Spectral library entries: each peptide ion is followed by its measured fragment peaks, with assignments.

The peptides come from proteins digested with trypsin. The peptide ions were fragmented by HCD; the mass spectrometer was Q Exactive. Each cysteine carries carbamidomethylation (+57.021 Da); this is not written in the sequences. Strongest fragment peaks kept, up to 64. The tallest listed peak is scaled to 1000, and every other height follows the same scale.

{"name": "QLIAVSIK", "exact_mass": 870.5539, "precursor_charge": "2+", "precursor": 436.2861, "peak_list": [[69.071, 27], [70.066, 183], [72.081, 206, "imm. V"], [84.045, 45, "imm. Q-17"], [84.081, 111, "imm. K-17"], [86.097, 1000, "imm. L/I"], [88.040, 18], [100.113, 51], [101.071, 40, "a1"], [102.055, 16], [110.072, 83], [120.081, 30], [129.102, 106, "y1-18"], [130.086, 90, "y1-17"], [136.076, 131], [143.118, 26], [147.113, 147, "y1"], [157.133, 20, "int(IA-28)"], [169.097, 18, "int(VS-18)"], [173.128, 101, "int(SI-28)"], [175.119, 53], [183.149, 30], [185.129, 25, "int(IA)"], [185.165, 57], [187.108, 29, "int(VS)"], [187.144, 16], [196.144, 85], [197.128, 136], [201.123, 59, "int(SI)"], [211.144, 20], [213.160, 16], [214.155, 71, "a2"], [215.102, 17], [215.139, 25, "y4-17(2+)"], [224.139, 60, "b2-18"], [225.098, 36], [225.123, 24, "b2-17"], [238.082, 33], [242.150, 18, "b2"], [258.145, 24, "int(AVS)"], [260.197, 39, "y2"], [266.077, 57], [288.203, 20], [310.213, 17], [334.180, 54], [338.183, 26], [338.207, 47, "b3-17"], [347.229, 79, "y3"], [353.218, 22], [408.260, 26, "b4-18"], [425.214, 16], [426.245, 28], [427.279, 94, "precursor-18(2+)"], [446.297, 50, "y4"], [472.325, 24], [473.327, 33], [507.330, 21, "b5-18"], [517.335, 127, "y5"], [538.297, 23], [576.350, 24], [594.360, 21, "b6-18"], [630.358, 18], [630.419, 81, "y6"], [667.352, 32]]}
ID confidence: very high, 99%

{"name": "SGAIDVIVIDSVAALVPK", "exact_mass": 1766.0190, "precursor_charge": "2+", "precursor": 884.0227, "peak_list": [[129.102, 188, "y1-18"], [136.076, 160], [145.061, 276, "b2"], [147.113, 180, "y1"], [157.133, 121], [167.081, 155], [171.076, 120], [183.149, 124], [185.092, 108], [187.107, 113, "int(SV)"], [213.159, 112, "int(VI)"], [215.102, 112, "int(DV)"], [216.098, 909, "b3"], [226.155, 162, "y2-18"], [227.102, 113], [229.118, 151, "int(ID)"], [244.165, 1000, "y2"], [270.144, 108], [300.155, 167, "int(AID)"], [301.187, 283, "a4"], [313.114, 189], [328.186, 287, "int(IDV)"], [329.181, 281, "b4"], [331.125, 250], [343.234, 333, "y3"], [369.213, 130], [383.228, 106], [398.203, 139], [402.198, 110], [424.256, 162], [426.198, 483, "b5-18"], [427.254, 142, "int(DVIV)"], [428.250, 109], [430.193, 516], [438.144, 191], [444.208, 690, "b5"], [456.319, 115, "y4"], [498.256, 196], [515.282, 218, "a6"], [525.268, 283, "b6-18"], [527.355, 170, "y5"], [539.282, 146], [543.277, 756, "b6"], [557.293, 409], [628.370, 130, "a7"], [638.351, 215, "b7-18"], [642.342, 109], [652.366, 106], [656.361, 702, "b7"], [657.250, 167], [670.379, 153], [751.433, 197], [755.429, 231, "b8"], [769.445, 373], [772.469, 108], [784.493, 119, "y8"], [868.516, 213, "b9"], [899.519, 301, "y9"], [982.603, 553], [1012.603, 487, "y10"], [1111.671, 592, "y11"], [1224.757, 430, "y12"], [1350.804, 120], [1438.850, 185, "y14"]]}
ID confidence: very high, 99%

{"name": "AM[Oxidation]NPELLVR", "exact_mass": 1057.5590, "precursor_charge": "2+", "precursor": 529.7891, "peak_list": [[80.717, 25], [84.045, 66, "imm. E-18"], [84.081, 48], [86.097, 178, "imm. L/I"], [87.056, 29, "imm. N"], [88.040, 23], [92.140, 15], [93.388, 19], [101.071, 135], [127.087, 95], [129.102, 51], [138.055, 1000], [147.113, 33], [155.081, 145, "b2-64"], [175.119, 168, "y1"], [176.038, 14], [185.165, 109, "int(LV-28)"], [198.087, 29], [200.139, 59], [201.124, 14], [202.053, 328], [212.102, 26, "int(NP)"], [213.160, 41, "int(LV)"], [217.064, 29], [219.080, 392, "b2"], [227.102, 35, "int(PE)"], [228.134, 18], [241.130, 28], [245.059, 15], [252.098, 22], [257.161, 16, "y2-17"], [262.085, 61, "int(M[Oxidation]N)"], [267.108, 31], [269.124, 142, "b3-64"], [274.187, 75, "y2"], [333.123, 92, "b3"], [340.186, 23, "int(PEL)"], [341.145, 21, "int(NPE)"], [363.729, 76, "y6(2+)"], [387.271, 61, "y3"], [393.216, 18], [403.724, 98], [414.226, 27], [453.271, 21, "int(PELL)"], [453.757, 19], [454.229, 17, "int(NPEL)"], [480.762, 16], [485.755, 15, "y8-17(2+)"], [486.258, 17, "y8-17(2+) iso1"], [489.275, 16], [497.787, 65, "precursor-64(2+)"], [500.356, 120, "y4"], [611.385, 24, "y5-18"], [629.398, 56, "y5"], [653.399, 43], [703.399, 21], [717.395, 63], [726.450, 538, "y6"], [823.467, 66, "y7-17"], [828.428, 19], [832.438, 17], [840.493, 471, "y7"], [934.501, 49], [998.498, 63]]}
ID confidence: very high, 99%